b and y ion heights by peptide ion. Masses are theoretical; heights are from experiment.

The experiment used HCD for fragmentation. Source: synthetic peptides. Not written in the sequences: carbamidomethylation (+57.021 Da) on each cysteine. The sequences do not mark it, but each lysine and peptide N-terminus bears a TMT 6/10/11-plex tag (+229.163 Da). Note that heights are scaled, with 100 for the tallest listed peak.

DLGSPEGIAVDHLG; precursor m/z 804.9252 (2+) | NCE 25
326.182 Th, 20 [y3]
345.197 Th, 5 [b1]
441.209 Th, 17 [y4]
458.281 Th, 3 [b2]
515.303 Th, 2 [b3]
540.278 Th, 6 [y5]
602.335 Th, 10 [b4]
611.315 Th, 11 [y6]
710.867 Th, 100 [b12++]
767.409 Th, 100 [b13++]
781.420 Th, 6 [y8]
828.430 Th, 8 [b6]
885.452 Th, 6 [b7]
998.536 Th, 11 [b8]
1007.516 Th, 4 [y10]
1069.573 Th, 10 [b9]
1151.569 Th, 1 [y12]
1168.641 Th, 14 [b10]
1264.653 Th, 2 [y13]
1283.668 Th, 25 [b11]

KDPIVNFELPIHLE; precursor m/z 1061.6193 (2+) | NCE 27
398.203 Th, 69 [y3]
587.428 Th, 11 [b1]
608.340 Th, 100 [y5]
636.889 Th, 4 [b7++]
701.411 Th, 24 [b8++]
702.455 Th, 87 [b2]
721.424 Th, 25 [y6]
757.953 Th, 46 [b9++]
806.479 Th, 16 [b10++]
850.467 Th, 5 [y7]
863.021 Th, 48 [b11++]
912.592 Th, 8 [b4]
931.551 Th, 82 [b12++]
988.093 Th, 64 [b13++]
997.535 Th, 7 [y8]
1011.660 Th, 9 [b5]
1111.578 Th, 5 [y9]
1125.703 Th, 4 [b6]
1272.772 Th, 5 [b7]
1401.814 Th, 22 [b8]
1420.783 Th, 24 [y12]
1514.898 Th, 42 [b9]
1725.035 Th, 7 [b11]

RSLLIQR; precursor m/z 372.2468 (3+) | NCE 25
175.119 Th, 56 [y1]
193.639 Th, 32 [b1++]
208.634 Th, 11 [y3++]
237.155 Th, 24 [b2++]
265.176 Th, 3 [y4++]
293.697 Th, 9 [b3++]
303.178 Th, 41 [y2]
350.239 Th, 35 [b4++]
406.781 Th, 58 [b5++]
416.262 Th, 100 [y3]
470.811 Th, 60 [b6++]
529.346 Th, 46 [y4]
642.430 Th, 21 [y5]
699.471 Th, 8 [b4]
729.462 Th, 14 [y6]
812.556 Th, 8 [b5]

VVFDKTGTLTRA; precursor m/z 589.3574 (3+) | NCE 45
246.156 Th, 6 [y2]
329.239 Th, 100 [b1]
347.204 Th, 10 [y3]
428.307 Th, 53 [b2]
460.288 Th, 6 [y4]
524.334 Th, 25 [b5++]
538.835 Th, 50 [y8++]
561.336 Th, 13 [y5]
574.858 Th, 14 [b6++]
575.375 Th, 20 [b3]
603.368 Th, 37 [b7++]
653.892 Th, 36 [b8++]
669.883 Th, 14 [y10++]
690.402 Th, 61 [b4]
710.434 Th, 6 [b9++]
719.405 Th, 31 [y7]
760.958 Th, 7 [b10++]
1076.662 Th, 5 [y8]
1191.689 Th, 8 [y9]
1338.758 Th, 9 [y10]

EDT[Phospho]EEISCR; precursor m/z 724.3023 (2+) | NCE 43
175.119 Th, 100 [y1]
335.150 Th, 24 [y2]
359.213 Th, 56 [b1]
422.182 Th, 33 [y3]
474.240 Th, 93 [b2]
535.266 Th, 65 [y4]
664.308 Th, 44 [y5]
793.351 Th, 31 [y6]
913.339 Th, 10 [b5]

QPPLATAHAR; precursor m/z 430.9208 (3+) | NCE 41
175.119 Th, 14 [y1]
192.111 Th, 5 [y3++]
227.630 Th, 1 [y4++]
246.156 Th, 6 [y2]
358.229 Th, 100 [b1]
383.215 Th, 6 [y3]
454.252 Th, 6 [y4]
455.282 Th, 4 [b2]
555.300 Th, 8 [y5]
626.337 Th, 10 [y6]
665.418 Th, 4 [b4]
739.421 Th, 2 [y7]
836.474 Th, 1 [y8]

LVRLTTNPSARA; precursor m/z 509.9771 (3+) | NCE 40
246.156 Th, 4 [y2]
251.143 Th, 21 [y5++]
299.716 Th, 17 [b3++]
317.193 Th, 9 [y3]
356.258 Th, 12 [b4++]
404.225 Th, 24 [y4]
406.781 Th, 17 [b5++]
457.305 Th, 20 [b6++]
501.278 Th, 100 [y5]
514.327 Th, 77 [b7++]
598.424 Th, 11 [b3]
606.369 Th, 10 [b9++]
615.321 Th, 27 [y6]
641.888 Th, 4 [b10++]
711.508 Th, 5 [b4]
716.369 Th, 22 [y7]
812.556 Th, 5 [b5]
817.416 Th, 17 [y8]
913.603 Th, 5 [b6]
930.500 Th, 5 [y9]
1027.646 Th, 11 [b7]

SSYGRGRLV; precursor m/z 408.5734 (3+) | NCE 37
118.086 Th, 11 [y1]
231.170 Th, 6 [y2]
317.202 Th, 23 [b1]
329.211 Th, 3 [y6++]
387.271 Th, 2 [y3]
390.714 Th, 9 [b5++]
404.234 Th, 100 [b2]
410.743 Th, 2 [y7++]
419.224 Th, 7 [b6++]
444.293 Th, 34 [y4]
454.259 Th, 9 [y8++]
497.275 Th, 2 [b7++]
567.298 Th, 12 [b3]
624.319 Th, 8 [b4]
837.442 Th, 2 [b6]

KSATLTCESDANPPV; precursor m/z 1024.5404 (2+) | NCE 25
215.139 Th, 8 [y2]
312.192 Th, 100 [y3]
426.235 Th, 6 [y4]
587.428 Th, 1 [b1]
675.379 Th, 3 [b8++]
745.497 Th, 1 [b3]
776.408 Th, 15 [b10++]
811.927 Th, 13 [b11++]
868.948 Th, 85 [b12++]
917.474 Th, 17 [b13++]
959.629 Th, 2 [b5]
966.001 Th, 2 [b14++]
1349.750 Th, 2 [b8]
1551.809 Th, 2 [b10]
1622.846 Th, 4 [b11]
1736.889 Th, 23 [b12]